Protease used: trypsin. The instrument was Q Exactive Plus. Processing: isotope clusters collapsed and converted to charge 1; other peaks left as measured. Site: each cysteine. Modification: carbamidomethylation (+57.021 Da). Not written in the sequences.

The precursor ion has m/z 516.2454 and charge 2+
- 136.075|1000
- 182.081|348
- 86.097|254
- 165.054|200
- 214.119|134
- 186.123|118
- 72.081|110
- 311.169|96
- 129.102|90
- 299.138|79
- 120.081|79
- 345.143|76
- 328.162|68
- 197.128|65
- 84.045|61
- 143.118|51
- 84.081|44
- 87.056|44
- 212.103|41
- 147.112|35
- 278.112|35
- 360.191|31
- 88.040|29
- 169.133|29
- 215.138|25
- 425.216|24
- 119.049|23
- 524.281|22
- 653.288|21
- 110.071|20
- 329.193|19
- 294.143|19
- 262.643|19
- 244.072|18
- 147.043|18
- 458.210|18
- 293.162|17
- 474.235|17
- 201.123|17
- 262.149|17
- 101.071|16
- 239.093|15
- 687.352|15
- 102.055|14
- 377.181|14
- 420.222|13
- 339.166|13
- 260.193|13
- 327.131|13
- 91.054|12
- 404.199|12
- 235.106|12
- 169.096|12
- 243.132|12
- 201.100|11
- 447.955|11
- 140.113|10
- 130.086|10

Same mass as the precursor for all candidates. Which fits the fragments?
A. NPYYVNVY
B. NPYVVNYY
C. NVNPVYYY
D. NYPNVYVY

It's C: NVNPVYYY. Tally of matched b and y ions: 2 for A, 5 for B, 7 for C and 2 for D.

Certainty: firm, 98%
Peak labels:
mz,ion
72.08,Imm-V
87.06,a1
136.08,Imm-Y
169.13,int(PV-CO)
182.08,y1
186.12,a2
197.13,int(PV)
212.10,int(NP)
214.12,b2
311.17,int(VNP)
328.16,b3
345.14,y2
360.19,int(PVY)
425.22,b4
474.24,int(NPVY)
524.28,b5
687.35,b6